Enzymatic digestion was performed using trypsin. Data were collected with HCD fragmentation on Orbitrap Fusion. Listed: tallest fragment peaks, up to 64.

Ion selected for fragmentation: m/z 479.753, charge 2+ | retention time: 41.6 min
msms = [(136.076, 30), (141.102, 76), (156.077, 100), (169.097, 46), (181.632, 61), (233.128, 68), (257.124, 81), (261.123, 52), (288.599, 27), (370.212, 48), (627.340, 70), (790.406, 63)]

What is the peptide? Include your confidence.
APYSAVITH - confident

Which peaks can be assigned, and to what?
Y immonium (136.076), a2 (141.102), y1 (156.077), b2 (169.097), int. PY-CO (233.128), y2 (257.124), int. PY (261.123), y3 (370.212), y6 (627.340), y7 (790.406)